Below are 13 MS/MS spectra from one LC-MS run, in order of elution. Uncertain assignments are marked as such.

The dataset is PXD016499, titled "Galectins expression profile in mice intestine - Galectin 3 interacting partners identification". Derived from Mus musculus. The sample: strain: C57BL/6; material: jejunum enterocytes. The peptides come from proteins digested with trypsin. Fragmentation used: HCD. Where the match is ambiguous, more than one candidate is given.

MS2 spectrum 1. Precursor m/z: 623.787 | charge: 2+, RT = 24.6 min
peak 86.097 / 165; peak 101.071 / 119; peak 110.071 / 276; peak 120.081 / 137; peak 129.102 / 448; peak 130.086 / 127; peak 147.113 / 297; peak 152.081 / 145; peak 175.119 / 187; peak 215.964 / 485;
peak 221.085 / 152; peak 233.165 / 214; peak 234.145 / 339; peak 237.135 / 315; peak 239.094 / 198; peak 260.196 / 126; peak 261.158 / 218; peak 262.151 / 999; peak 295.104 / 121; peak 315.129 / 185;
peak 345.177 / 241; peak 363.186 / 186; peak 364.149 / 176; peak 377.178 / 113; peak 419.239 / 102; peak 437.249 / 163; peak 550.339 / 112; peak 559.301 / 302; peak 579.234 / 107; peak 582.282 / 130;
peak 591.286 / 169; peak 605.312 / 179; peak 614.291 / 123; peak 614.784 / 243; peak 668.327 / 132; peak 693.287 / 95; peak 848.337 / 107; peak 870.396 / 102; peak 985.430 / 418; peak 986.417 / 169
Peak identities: {"175.119": "y1", "262.151": "y2", "377.178": "y3", "579.234": "y5", "848.337": "y8", "870.396": "b8", "985.430": "b9", "614.784": "precursor-H2O++", "86.097": "L/I immonium"}
Best match: (ac)-ISRPGDSDDSR [weak, 50%]
Precursor neutral mass: 1245.559 Da

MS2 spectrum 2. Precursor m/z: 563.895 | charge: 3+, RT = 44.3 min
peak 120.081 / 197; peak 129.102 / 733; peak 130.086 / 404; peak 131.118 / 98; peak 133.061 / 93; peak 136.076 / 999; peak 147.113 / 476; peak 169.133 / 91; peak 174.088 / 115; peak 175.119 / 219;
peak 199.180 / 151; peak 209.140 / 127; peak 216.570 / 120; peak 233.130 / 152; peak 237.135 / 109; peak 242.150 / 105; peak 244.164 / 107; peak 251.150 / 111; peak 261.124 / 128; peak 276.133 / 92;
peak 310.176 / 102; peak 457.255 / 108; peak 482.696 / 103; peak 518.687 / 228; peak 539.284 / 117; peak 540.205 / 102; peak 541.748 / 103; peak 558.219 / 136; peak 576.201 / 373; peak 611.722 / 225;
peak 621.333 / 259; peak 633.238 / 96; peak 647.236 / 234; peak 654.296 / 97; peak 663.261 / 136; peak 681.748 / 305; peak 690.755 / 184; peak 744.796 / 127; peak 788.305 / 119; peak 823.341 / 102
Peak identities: {"147.113": "y1", "310.176": "y2", "539.284": "y5", "663.261": "y12++", "744.796": "y13++", "788.305": "y14++", "129.102": "y1-H2O", "130.086": "y1-NH3", "174.088": "a2", "558.219": "precursor-NH3+++", "136.076": "Y immonium"}
Best match: NSYVAGQYDDAASYK and a calcium ion in place of two protons (+37.947 Da), position not fixed by the fragments [weak, 40%]
Precursor neutral mass: 1688.663 Da

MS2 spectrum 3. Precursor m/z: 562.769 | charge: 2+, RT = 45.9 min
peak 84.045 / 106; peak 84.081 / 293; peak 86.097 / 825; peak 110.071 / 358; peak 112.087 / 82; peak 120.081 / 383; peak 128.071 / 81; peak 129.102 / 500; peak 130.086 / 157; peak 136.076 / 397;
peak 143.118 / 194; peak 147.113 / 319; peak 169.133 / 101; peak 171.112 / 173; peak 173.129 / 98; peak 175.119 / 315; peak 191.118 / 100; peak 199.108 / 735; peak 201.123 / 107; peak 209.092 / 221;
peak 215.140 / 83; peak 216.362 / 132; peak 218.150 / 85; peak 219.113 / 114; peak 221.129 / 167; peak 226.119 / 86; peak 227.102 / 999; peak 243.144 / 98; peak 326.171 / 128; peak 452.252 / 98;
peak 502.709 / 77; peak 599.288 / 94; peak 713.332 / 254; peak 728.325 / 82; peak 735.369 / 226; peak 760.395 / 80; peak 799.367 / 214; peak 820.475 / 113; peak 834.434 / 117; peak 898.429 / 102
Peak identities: {"147.113": "y1", "218.150": "y2", "452.252": "y4", "728.325": "y6", "799.367": "y7", "898.429": "y8", "227.102": "b2", "326.171": "b3", "129.102": "y1-H2O", "130.086": "y1-NH3", "201.123": "y2-NH3", "735.369": "y7-CH4SO", "834.434": "y8-CH4SO", "209.092": "b2-H2O", "128.071": "a1", "199.108": "a2", "143.118": "int. AV-CO", "171.112": "int. AV", "191.118": "int. FA-CO", "219.113": "int. FA", "84.045": "E-H2O immonium", "84.081": "K-NH3 immonium", "120.081": "F immonium"}
Best match: (+26)-EAVAM(ox)ESFAK [strong, 85%]
Intensity explained: 62%
Source protein: T-complex protein 1 subunit beta (Cct2, P80314)
Precursor neutral mass: 1123.523 Da
Residues the ladder does not order: E1-A2, M5-E6, S7-F8

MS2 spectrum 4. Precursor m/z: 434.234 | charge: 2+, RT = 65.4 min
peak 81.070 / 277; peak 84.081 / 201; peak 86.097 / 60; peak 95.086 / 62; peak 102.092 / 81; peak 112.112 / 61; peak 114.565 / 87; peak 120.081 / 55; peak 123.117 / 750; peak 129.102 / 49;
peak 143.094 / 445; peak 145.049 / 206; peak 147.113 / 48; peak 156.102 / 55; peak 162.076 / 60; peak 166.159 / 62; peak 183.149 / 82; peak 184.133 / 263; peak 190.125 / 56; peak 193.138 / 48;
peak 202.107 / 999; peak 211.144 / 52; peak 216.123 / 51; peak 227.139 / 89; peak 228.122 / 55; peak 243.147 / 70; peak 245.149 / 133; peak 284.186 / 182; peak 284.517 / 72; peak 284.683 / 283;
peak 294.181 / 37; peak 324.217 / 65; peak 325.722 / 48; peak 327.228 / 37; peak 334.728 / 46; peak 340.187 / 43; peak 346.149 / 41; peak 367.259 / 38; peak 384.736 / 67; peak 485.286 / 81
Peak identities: {"147.113": "y1", "294.181": "y2", "211.144": "b2", "340.187": "b3", "129.102": "y1-H2O", "112.112": "a1", "183.149": "a2", "84.081": "K-NH3 immonium", "86.097": "L/I immonium", "120.081": "F immonium"}
Best match: (+26)-IAEYAFK [very weak, 30%]
Precursor neutral mass: 866.453 Da

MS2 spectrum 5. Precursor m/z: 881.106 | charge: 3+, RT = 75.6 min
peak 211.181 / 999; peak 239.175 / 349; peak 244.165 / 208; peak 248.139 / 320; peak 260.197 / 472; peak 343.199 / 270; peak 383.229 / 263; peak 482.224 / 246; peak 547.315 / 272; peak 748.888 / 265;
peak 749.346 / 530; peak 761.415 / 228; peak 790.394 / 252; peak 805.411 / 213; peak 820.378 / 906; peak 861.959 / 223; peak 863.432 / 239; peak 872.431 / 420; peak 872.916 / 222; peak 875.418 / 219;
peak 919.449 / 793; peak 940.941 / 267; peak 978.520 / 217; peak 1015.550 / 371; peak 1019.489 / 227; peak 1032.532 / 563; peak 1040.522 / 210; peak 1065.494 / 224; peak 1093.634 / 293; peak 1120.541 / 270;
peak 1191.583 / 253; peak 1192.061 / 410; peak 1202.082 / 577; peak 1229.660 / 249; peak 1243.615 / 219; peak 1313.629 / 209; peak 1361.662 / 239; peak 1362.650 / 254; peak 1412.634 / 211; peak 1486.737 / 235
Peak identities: {"260.197": "y2", "790.394": "y6", "1019.489": "y8", "1120.541": "y9", "1412.634": "y11", "820.378": "y14++", "940.941": "y17++", "1202.082": "y22++", "239.175": "b2", "383.229": "b4", "1229.660": "b13", "1191.583": "b22++", "211.181": "a2", "875.418": "precursor-NH3+++"}
Best match: (+26)-LVSGIQHPGSAGVYETTQHFMDIK [very weak, 30%]
Precursor neutral mass: 2640.296 Da

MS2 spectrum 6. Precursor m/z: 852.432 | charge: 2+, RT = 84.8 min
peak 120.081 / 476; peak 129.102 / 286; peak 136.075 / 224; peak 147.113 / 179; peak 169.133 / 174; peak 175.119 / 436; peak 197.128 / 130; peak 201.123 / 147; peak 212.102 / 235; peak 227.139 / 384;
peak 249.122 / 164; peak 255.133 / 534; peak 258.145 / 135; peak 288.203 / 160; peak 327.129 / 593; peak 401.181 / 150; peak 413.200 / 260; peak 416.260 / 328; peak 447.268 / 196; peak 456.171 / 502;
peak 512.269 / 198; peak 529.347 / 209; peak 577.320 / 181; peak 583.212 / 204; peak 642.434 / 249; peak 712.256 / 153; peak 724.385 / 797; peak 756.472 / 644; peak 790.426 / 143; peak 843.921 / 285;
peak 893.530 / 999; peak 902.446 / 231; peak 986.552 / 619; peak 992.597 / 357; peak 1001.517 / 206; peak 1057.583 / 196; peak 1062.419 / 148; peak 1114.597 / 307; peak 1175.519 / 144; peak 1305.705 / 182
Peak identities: {"175.119": "y1", "288.203": "y2", "416.260": "y3", "529.347": "y4", "642.434": "y5", "756.472": "y6", "893.530": "y7", "447.268": "y7++", "992.597": "y8", "724.385": "y12++", "583.212": "b5", "712.256": "b6", "1062.419": "b9", "1175.519": "b10", "843.921": "precursor-NH3++", "212.102": "int. PN", "327.129": "int. PND", "456.171": "int. PNDE"}
Best match: C(pyrocam)LPNDEVHNLIQLR [moderate, 75%]
Precursor neutral mass: 1702.849 Da

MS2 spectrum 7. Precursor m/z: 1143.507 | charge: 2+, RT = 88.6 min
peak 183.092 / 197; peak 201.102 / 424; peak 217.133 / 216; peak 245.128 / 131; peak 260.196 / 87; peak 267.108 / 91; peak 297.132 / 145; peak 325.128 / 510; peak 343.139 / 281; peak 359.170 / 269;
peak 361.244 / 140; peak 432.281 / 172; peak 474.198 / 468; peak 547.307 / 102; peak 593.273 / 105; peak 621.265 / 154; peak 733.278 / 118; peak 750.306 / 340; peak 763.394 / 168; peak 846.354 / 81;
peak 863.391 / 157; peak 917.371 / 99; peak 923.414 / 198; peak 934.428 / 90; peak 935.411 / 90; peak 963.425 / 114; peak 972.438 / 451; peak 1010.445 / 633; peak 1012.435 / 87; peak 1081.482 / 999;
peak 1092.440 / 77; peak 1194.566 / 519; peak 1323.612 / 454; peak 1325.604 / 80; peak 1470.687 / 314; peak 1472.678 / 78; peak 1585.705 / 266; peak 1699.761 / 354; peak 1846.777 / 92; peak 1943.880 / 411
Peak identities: {"260.196": "y2", "361.244": "y3", "432.281": "y4", "547.307": "y5", "923.414": "y8", "1010.445": "y9", "1081.482": "y10", "1194.566": "y11", "1323.612": "y12", "1470.687": "y13", "1585.705": "y14", "1699.761": "y15", "1943.880": "y17", "972.438": "y17++", "343.139": "b2", "1092.440": "b8", "963.425": "y17-H2O++", "325.128": "b2-H2O", "201.102": "a1", "217.133": "int. PF-CO", "245.128": "int. PF", "359.170": "int. NPF", "474.198": "int. PFND", "621.265": "int. PFNDF", "750.306": "int. PFNDFE"}
Best match: (ac)-WNPFNDFEIASC(cam)SEDATIK [moderate, 70%]
Precursor neutral mass: 2284.999 Da

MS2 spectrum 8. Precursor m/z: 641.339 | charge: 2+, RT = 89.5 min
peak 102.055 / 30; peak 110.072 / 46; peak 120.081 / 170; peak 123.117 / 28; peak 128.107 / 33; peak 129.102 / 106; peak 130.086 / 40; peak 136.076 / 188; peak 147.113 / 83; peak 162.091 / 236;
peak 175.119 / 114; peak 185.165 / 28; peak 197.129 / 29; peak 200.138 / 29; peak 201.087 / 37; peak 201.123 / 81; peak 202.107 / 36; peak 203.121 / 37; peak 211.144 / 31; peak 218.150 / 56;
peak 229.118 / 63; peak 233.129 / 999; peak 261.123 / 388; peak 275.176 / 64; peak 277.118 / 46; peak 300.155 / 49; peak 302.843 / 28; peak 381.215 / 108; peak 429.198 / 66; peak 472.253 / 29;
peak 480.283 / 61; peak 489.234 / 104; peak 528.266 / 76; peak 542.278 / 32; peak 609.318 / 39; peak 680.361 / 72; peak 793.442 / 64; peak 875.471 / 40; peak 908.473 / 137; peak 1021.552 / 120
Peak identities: {"147.113": "y1", "218.150": "y2", "381.215": "y3", "480.283": "y4", "609.318": "y5", "680.361": "y6", "793.442": "y7", "908.473": "y8", "1021.552": "y9", "261.123": "b2", "489.234": "b4", "129.102": "y1-H2O", "130.086": "y1-NH3", "200.138": "y2-H2O", "201.123": "y2-NH3", "233.129": "a2", "201.087": "int. AE", "229.118": "int. ID", "300.155": "int. DLA", "429.198": "int. DLAE", "102.055": "E immonium", "136.076": "Y immonium"}
Best match: (+26)-AYIDLAEVYAK [strong, 85%]
Intensity explained: 73%
Source protein: Interferon induced protein with tetratricopeptide repeats 1B like 2 (Ifit1bl2, Q3U687)
Precursor neutral mass: 1280.663 Da
Residues the ladder does not order: A1-Y2

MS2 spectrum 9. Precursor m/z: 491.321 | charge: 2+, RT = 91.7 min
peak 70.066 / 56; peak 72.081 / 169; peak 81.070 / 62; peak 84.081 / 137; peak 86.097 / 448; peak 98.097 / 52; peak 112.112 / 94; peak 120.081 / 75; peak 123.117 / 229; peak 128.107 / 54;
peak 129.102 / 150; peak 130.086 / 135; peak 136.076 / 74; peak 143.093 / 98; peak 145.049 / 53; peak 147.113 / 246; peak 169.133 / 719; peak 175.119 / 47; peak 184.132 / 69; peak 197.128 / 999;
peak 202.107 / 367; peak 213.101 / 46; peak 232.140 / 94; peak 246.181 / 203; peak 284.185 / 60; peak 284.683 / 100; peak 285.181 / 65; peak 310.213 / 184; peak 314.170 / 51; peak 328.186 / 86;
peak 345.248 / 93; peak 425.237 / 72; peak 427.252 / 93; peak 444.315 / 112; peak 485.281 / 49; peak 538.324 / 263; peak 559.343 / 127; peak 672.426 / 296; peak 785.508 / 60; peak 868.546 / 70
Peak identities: {"147.113": "y1", "246.181": "y2", "345.248": "y3", "444.315": "y4", "559.343": "y5", "672.426": "y6", "785.508": "y7", "197.128": "b2", "310.213": "b3", "538.324": "b5", "129.102": "y1-H2O", "130.086": "y1-NH3", "112.112": "a1", "169.133": "a2", "314.170": "int. DVV", "328.186": "int. LDV", "427.252": "int. LDVV", "72.081": "V immonium", "84.081": "K-NH3 immonium", "86.097": "L/I immonium"}
Best match: (+26)-LGILDVVVK [moderate, 80%]
Precursor neutral mass: 980.627 Da

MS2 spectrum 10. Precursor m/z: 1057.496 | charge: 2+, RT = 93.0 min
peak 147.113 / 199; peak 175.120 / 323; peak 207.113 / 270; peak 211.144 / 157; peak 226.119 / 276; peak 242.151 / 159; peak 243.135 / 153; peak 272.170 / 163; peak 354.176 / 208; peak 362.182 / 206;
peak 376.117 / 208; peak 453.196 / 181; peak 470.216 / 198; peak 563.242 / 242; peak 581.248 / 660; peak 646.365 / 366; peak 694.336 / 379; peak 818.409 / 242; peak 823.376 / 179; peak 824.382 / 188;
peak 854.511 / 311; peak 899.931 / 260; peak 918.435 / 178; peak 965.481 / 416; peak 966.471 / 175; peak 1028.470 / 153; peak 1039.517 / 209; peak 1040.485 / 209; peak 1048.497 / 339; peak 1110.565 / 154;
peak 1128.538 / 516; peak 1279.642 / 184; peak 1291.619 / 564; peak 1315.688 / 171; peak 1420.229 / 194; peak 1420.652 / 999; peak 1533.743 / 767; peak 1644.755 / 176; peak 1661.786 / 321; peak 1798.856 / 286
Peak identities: {"175.120": "y1", "272.170": "y2", "646.365": "y5", "818.409": "y7", "965.481": "y8", "1128.538": "y9", "1291.619": "y10", "1420.652": "y11", "1533.743": "y12", "1661.786": "y13", "1798.856": "y14", "899.931": "y14++", "453.196": "b3", "581.248": "b4", "694.336": "b5", "823.376": "b6", "1644.755": "y13-NH3", "563.242": "b4-H2O", "1048.497": "precursor-H2O++", "211.144": "int. LP", "242.151": "int. QI", "243.135": "int. IE", "824.382": "b6 isotope"}
Best match: (ac)-IC(cam)HQIEYYFGDFNLPR [strong, 90%]
Elemental formula: C98H136N24O27S
Intensity explained: 70%
Source protein: Lupus La protein homolog (Ssb, P32067)
Precursor neutral mass: 2112.977 Da
Residues the ladder does not order: I1-C2, G10-D11, F12-L14

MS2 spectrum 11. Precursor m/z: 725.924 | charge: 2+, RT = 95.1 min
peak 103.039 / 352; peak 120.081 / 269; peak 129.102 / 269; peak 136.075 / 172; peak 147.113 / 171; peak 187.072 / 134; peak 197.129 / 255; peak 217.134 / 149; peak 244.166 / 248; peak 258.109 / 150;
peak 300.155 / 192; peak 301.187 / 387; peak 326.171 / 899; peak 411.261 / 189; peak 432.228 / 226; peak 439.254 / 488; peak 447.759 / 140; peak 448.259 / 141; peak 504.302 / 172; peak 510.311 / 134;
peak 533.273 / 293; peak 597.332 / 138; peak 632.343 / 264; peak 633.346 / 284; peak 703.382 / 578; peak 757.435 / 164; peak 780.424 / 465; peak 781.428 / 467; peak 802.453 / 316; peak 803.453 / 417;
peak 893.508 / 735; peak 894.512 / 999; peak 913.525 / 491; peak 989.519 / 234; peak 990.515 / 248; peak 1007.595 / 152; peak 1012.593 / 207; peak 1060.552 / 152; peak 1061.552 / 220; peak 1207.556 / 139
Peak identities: {"147.113": "y1", "757.435": "y6", "913.525": "y8", "1012.593": "y9", "197.129": "b2", "326.171": "b3", "439.254": "b4", "129.102": "y1-H2O", "411.261": "a4", "300.155": "int. GEL", "120.081": "F immonium"}
Best match: (+26)-IGELVGVLVNHFK [strong, 85%]
Intensity explained: 30%
Source protein: Unconventional myosin-Id (Myo1d, Q5SYD0)
Precursor neutral mass: 1449.833 Da
Residues the ladder does not order: I1-G2, G6-V7, L8-F12

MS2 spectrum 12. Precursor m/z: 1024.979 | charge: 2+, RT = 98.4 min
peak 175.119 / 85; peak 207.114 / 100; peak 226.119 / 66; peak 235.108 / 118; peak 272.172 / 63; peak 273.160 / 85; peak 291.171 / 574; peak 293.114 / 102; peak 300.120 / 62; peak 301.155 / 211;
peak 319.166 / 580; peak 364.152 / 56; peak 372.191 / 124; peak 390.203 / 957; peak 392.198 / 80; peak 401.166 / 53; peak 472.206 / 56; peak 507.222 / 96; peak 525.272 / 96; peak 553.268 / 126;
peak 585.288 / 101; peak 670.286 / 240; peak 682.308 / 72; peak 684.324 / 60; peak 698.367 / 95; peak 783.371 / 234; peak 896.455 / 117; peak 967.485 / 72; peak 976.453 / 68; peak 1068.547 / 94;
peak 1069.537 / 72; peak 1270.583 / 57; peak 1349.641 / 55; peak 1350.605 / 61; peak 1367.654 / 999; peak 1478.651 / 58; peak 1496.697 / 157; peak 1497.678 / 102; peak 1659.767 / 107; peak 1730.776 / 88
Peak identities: {"392.198": "y3", "507.222": "y4", "670.286": "y5", "783.371": "y6", "896.455": "y7", "967.485": "y8", "1068.547": "y9", "1270.583": "y11", "1367.654": "y12", "684.324": "y12++", "1496.697": "y13", "1659.767": "y14", "1730.776": "y15", "319.166": "b2", "390.203": "b3", "553.268": "b4", "682.308": "b5", "1349.641": "y12-H2O", "301.155": "b2-H2O", "372.191": "b3-H2O", "291.171": "a2", "525.272": "a4", "207.114": "int. YA-CO", "235.108": "int. YA", "293.114": "int. YE", "300.120": "int. PSD", "364.152": "int. AYE", "401.166": "int. PSDT", "472.206": "int. PSDTA", "585.288": "int. PSDTAL"}
Best match: (ac)-LYAYEPSDTALLYDNMK [moderate, 80%]
Precursor neutral mass: 2047.943 Da

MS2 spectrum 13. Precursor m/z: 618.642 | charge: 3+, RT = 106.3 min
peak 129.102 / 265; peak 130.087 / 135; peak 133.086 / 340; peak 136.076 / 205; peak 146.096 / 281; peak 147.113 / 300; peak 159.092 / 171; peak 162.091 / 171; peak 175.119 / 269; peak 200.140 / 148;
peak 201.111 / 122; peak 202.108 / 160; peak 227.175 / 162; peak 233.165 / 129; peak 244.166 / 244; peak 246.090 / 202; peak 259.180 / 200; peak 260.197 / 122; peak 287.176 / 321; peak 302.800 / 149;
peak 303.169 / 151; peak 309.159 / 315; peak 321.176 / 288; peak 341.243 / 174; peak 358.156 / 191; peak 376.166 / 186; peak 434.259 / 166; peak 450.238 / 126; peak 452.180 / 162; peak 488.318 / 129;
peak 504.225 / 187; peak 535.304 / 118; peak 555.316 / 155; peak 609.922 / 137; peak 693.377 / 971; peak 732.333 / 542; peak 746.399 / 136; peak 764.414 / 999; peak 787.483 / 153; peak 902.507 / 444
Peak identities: {"147.113": "y1", "321.176": "y3", "434.259": "y4", "535.304": "y5", "693.377": "y7", "764.414": "y8", "376.166": "b2", "504.225": "b3", "732.333": "b5", "129.102": "y1-H2O", "130.087": "y1-NH3", "303.169": "y3-H2O", "746.399": "y8-H2O", "358.156": "b2-H2O", "162.091": "a1", "246.090": "int. MN", "159.092": "W immonium"}
Best match: (ac)-FWQDLMNIAGTTLSSK [strong, 85%]
Elemental formula: C83H128N20O26S
Intensity explained: 53%
Source protein: T-complex protein 1 subunit beta (Cct2, P80314)
Precursor neutral mass: 1852.904 Da
Residues the ladder does not order: F1-W2, D4-L5, M6-I8, G10-T11